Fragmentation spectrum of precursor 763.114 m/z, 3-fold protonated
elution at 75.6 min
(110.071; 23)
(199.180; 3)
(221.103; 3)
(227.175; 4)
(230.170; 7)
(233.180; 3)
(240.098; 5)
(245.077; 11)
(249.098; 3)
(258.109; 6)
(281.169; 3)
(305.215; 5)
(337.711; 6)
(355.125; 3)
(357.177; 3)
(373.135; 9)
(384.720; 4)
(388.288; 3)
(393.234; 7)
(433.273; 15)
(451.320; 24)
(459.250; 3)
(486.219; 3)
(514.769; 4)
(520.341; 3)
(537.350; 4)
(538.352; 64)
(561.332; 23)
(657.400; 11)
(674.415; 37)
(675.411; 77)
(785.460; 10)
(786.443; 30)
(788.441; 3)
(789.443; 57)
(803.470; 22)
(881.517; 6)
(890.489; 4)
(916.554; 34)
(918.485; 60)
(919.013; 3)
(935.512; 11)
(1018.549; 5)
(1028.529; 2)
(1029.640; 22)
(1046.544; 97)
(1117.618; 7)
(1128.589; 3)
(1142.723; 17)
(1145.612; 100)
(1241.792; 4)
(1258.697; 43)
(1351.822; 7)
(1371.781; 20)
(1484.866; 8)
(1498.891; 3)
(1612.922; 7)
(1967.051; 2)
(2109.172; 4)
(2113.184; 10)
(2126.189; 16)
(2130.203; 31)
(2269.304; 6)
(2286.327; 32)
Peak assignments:
ion	m/z
y_1 +K[+304.2071]	451.320
y_2 +S	538.352
y_3 +H	675.411
y_4 +Q	803.470
y_5 +L	916.554
y_6 +L	1029.640
y_7 +L	1142.723
y_8 +V	1241.792
y_10 +EQ	1498.891
b_1 +[+304.2071]-Q	433.273
b_2 +Q	561.332
b_3 +L	674.415
b_4 +D	789.443
b_5 +E	918.485
b_6 +Q	1046.544
b_7 +V	1145.612
b_8 +L	1258.697
b_9 +L	1371.781
b_10 +L	1484.866
b_11 +Q	1612.922
b_13^2 +HS	919.013
y_2-18	520.341
y_3-18	657.400
y_4-18	785.460
y_4-17	786.443
y_4-18^2	393.234
b_6-18	1028.529
b_7-17	1128.589
a_5	890.489
a_6	1018.549
a_7	1117.618
internal LL-28	199.180
internal LL	227.175
internal EQ-18	240.098
internal DE	245.077
internal EQ	258.109
internal DEQ-18	355.125
internal QLD	357.177
internal DEQ	373.135
internal QLDE	486.219
imm. H	110.071
tag ion	305.215
Shortlist:
1) [+304.2071]-QQLDEQVLLLQHSK[+304.2071]	confident, 99%
Modifications: a TMTpro tag on the N-terminus and a TMTpro tag on K14; Chemical formula: C89[13C]14H173N23[15N]4O30; Theoretical neutral mass: 2286.3193 Da; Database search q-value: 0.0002; Residues the ladder does not order: none

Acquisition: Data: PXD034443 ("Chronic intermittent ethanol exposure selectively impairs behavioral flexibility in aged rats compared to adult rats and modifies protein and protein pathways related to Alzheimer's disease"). The sample is from Rattus norvegicus. Enzymatic digestion was performed using trypsin. Instrument of acquisition: Q Exactive HF.